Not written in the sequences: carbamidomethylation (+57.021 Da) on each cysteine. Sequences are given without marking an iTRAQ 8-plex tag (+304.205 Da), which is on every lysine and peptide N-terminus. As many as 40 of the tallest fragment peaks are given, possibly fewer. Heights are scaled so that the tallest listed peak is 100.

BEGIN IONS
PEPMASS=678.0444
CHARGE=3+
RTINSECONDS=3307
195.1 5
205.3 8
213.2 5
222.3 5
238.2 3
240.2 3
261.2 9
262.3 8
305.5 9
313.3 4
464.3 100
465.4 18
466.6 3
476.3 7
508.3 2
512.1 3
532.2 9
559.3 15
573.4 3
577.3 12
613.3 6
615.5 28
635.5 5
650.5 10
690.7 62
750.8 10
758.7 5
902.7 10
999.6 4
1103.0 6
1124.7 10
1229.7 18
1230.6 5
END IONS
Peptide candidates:
#1 GPDDLQSLVLLLDSSR (prob. 99%)
Molecular formula: C81[13C]7H150N23[15N]O30
Mass error: -2.0 ppm
Cleavages seen: 7 of 15
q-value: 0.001
Source protein: NAD(+) hydrolase SARM1 (Sarm1, D3ZUM2)
Residues: 323-338
Precursor neutral mass: 2031.111 Da
Annotation:
- 464.3: y4
- 577.3: y5 +L
- 690.7: y6 +L
- 902.7: y8 +VL
- 508.3: y9^2+ +L
- 1103.0: y10 +S
- 1229.7: b9
- 615.5: b9^2+
- 559.3: y5-18
- 999.6: b7-18
- 465.4: y4 13C
- 1230.6: b9 13C

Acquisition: This one is from Rattus rattus. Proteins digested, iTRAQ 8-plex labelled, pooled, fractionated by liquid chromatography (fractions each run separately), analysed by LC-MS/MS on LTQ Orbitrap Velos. Conditions of this sample: material: INS-1E insulinoma cells; strain: INS-1E. Digestion protease: trypsin. MS/MS on LTQ Orbitrap Velos, fragmentation by CID. MS2 resolution: low (0.5 m/z tolerance).